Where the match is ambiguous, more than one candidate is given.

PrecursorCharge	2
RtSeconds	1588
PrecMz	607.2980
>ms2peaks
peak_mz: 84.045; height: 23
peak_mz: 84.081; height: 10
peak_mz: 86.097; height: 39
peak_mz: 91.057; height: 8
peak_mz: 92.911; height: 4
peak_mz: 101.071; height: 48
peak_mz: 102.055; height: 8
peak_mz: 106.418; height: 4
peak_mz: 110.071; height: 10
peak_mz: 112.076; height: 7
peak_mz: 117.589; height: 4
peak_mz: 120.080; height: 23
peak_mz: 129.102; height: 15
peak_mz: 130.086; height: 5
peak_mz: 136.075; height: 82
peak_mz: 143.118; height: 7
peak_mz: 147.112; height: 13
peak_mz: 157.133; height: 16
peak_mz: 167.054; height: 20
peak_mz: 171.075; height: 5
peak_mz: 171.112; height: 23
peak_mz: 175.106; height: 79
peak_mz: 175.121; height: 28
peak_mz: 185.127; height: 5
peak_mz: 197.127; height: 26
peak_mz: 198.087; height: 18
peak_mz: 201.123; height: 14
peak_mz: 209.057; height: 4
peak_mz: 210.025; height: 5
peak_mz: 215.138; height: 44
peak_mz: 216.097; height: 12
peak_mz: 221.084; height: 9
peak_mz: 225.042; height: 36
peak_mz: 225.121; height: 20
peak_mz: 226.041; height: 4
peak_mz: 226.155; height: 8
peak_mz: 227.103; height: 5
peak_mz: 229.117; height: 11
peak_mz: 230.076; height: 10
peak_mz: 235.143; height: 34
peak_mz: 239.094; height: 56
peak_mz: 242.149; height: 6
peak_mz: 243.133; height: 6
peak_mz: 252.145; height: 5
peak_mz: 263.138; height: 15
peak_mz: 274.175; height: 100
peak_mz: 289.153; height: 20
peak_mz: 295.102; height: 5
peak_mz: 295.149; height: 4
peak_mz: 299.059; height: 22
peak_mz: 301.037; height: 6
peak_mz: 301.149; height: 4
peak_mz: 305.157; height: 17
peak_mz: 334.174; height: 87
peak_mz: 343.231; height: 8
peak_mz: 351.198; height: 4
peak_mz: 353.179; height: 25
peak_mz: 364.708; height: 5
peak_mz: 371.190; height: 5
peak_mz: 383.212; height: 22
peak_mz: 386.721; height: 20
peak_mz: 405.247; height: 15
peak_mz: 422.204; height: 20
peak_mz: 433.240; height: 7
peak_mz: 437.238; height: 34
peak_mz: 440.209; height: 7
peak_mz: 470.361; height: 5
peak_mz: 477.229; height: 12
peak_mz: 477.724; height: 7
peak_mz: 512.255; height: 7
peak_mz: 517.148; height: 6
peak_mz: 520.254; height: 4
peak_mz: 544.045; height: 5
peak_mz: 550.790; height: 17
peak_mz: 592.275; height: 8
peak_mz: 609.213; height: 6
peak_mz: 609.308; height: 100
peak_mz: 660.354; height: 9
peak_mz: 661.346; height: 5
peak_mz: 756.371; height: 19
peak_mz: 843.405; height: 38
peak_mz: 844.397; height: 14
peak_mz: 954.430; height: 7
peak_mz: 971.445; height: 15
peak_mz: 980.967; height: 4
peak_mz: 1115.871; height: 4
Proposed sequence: ELQSFPEAHR, high, 99%
Mods: none | Error: -6.0 ppm | Share of listed intensity explained: 35% | Cleavages seen: 7 of 9 | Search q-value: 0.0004 | Residues whose order the peaks leave open: E1-L2, A8-H9
Assignments: 84.045 = E-H2O immonium; 86.097 = L/I immonium; 101.071 = Q immonium; 102.055 = a(1); 110.071 = H immonium; 120.080 = F immonium; 175.121 = y(1); 215.138 = a(2); 225.121 = b(2)-H2O; 243.133 = b(2); 295.149 = y(2)-NH3; 305.157 = y(5)++; 353.179 = b(3)-H2O; 371.190 = b(3); 383.212 = y(3); 422.204 = y(7)++; 440.209 = b(4)-H2O; 477.229 = y(8)-H2O++; 477.724 = y(8)-NH3++; 512.255 = y(4); 592.275 = y(5)-NH3; 609.308 = y(5); 756.371 = y(6); 843.405 = y(7); 954.430 = y(8)-NH3

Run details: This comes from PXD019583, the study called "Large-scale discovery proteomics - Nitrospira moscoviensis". The sample is from Nitrospira moscoviensis. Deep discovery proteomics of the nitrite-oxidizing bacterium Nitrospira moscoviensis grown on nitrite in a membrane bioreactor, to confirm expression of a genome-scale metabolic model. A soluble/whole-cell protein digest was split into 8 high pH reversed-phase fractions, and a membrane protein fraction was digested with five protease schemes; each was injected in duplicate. The sample: run type: fraction series; strain: M-1; genome: NZ_CP011801.1; material: cells; medium: NOB mineral salts medium with nitrite; setting: membrane bioreactor, steady state; extract: soluble protein fraction, high pH reversed-phase fractionated; fraction: high pH fraction 2. The peptides result from digestion with trypsin. The mass spectrometer used for acquisition was Q Exactive.